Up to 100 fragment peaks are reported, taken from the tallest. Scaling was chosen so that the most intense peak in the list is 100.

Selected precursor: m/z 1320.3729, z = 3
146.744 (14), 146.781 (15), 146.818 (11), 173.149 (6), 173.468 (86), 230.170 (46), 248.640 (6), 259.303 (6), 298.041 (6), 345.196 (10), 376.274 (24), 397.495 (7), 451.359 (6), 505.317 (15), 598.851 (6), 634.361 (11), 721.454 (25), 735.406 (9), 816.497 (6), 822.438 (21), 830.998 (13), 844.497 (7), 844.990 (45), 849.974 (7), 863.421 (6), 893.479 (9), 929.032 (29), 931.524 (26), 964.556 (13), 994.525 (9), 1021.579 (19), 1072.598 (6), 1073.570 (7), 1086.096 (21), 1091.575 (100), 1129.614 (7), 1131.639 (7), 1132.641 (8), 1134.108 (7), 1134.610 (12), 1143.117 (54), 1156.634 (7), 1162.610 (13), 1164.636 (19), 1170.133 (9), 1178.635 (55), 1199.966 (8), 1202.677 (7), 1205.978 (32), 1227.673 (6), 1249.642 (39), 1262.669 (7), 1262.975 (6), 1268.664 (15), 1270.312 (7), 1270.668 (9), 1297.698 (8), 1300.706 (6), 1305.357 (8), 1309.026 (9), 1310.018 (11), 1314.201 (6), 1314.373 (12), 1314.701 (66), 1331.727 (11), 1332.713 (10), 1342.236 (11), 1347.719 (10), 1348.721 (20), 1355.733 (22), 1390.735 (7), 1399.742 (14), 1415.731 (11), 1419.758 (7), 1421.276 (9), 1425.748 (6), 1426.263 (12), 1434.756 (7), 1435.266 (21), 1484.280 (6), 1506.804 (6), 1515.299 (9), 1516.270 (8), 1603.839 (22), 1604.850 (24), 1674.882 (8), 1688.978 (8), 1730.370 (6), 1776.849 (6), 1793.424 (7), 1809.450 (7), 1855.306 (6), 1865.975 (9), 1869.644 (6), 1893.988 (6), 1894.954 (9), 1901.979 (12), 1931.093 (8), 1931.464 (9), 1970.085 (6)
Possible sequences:
1. (+229.16)-DNK(+229.16)DTVAEK(+229.16)PAANENAPSAVSAPTASTEEK(+229.16) | 0.99
Mods: a TMT 6/10/11-plex tag on the N-terminus, a TMT 6/10/11-plex tag on K3, a TMT 6/10/11-plex tag on K9 and a TMT 6/10/11-plex tag on K30
Error: +0.7 ppm
Cleavages seen: 25 of 29
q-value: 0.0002
Taxon: Chaetomium thermophilum
Measured neutral mass: 3958.097 Da
Identified fragments: 230.170 [intact tag], 345.196 [b1], 376.274 [y1], 505.317 [y2], 634.361 [y3], 735.406 [y4], 816.497 [b3], 822.438 [y5], 844.990 [b9 2+], 893.479 [y6], 929.032 [b11 2+], 931.524 [b4], 964.556 [b12 2+], 994.525 [y7], 1021.579 [b13 2+], 1073.570 [y8-H2O], 1086.096 [b14 2+], 1091.575 [y8], 1131.639 [b6], 1132.641 [b6 isotope], 1134.108 [b15-H2O 2+], 1134.610 [b15-NH3 2+], 1143.117 [b15 2+], 1162.610 [y9], 1170.133 [b16-NH3 2+], 1178.635 [b16 2+], 1202.677 [b7], 1249.642 [y10], 1270.668 [b18 2+], 1297.698 [b19-NH3 2+], 1314.373 [parent-H2O 3+], 1314.701 [y22 2+], 1331.727 [b8], 1348.721 [y11], 1355.733 [b20 2+], 1390.735 [b21-NH3 2+], 1419.758 [y12], 1425.748 [b22-H2O 2+], 1426.263 [b22-NH3 2+], 1434.756 [b22 2+], 1435.266 [b22 2+ isotope], 1603.839 [y14], 1604.850 [y14 isotope], 1674.882 [y15], 1688.978 [b9]

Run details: Taxonomy: Thermochaetoides thermophila. Peptides were generated by digestion with trypsin. Tandem mass spectra were obtained on Q Exactive Plus by means of HCD fragmentation.